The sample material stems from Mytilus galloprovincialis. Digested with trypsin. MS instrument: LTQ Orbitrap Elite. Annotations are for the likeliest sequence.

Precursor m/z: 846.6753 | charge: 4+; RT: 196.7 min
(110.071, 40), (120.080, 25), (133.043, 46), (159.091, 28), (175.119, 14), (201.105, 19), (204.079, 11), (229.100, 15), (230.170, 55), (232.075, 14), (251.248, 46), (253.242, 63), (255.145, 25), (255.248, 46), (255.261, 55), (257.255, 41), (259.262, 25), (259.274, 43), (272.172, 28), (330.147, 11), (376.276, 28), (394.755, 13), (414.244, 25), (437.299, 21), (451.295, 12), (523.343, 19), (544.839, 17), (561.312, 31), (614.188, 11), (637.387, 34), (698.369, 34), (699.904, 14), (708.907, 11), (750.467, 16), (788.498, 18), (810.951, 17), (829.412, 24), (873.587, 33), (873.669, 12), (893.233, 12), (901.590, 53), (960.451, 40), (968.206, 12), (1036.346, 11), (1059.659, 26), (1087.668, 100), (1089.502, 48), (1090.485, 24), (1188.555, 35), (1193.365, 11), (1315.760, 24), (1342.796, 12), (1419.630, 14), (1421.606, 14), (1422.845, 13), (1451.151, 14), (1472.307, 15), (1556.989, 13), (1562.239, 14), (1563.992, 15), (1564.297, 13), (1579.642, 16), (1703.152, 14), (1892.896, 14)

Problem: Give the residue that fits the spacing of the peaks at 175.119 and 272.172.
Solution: The interval measures 97.053 and matches proline (P), residue mass 97.053.

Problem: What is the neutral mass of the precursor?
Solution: By the relation M = (m/z − 1.00728) × 4, M is 3382.672 Da.

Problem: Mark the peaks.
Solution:
imm H	110.07
imm F	120.08
imm C(cam)	133.04
imm W	159.09
y1	175.12
internal-PM-CO	201.11
internal-AC[Carbamidomethyl]-CO	204.08
internal-PM	229.10
whole tag	230.17
internal-AC[Carbamidomethyl]	232.08
y2-NH3	255.15
y2	272.17
internal-PMT	330.15
b3++	394.76
y4	414.24
b4++	451.30
y5	561.31
y6	698.37
b8-H2O++	699.90
b8++	708.91
b3	788.50
b10++	810.95
y7	829.41
a4	873.59
b4	901.59
y8	960.45
b5	1087.67
y9	1089.50
y10	1188.56
b7	1315.76
y12	1419.63
y13	1579.64

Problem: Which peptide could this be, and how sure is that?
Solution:
1. [TMT6plex]-K[TMT6plex]NSLWPMTFGLAC[Carbamidomethyl]C[Carbamidomethyl]AVEMMHFAAPR [99%]

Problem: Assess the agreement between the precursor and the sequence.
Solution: Taking 846.6742 as the calculated m/z, the error equals +1.3 ppm.

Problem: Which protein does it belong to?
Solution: NADH-quinone oxidoreductase subunit B (MGAL_10B019377, A0A8B6H1C7), residues 100 to 124.

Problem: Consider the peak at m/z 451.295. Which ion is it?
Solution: That's b4++ at m/z 451.295, in other words the first 4 residues (KNSL), charge 2+.

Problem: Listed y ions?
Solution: y1, y2, y4, y5, y6, y7, y8, y9, y10, y12 and y13.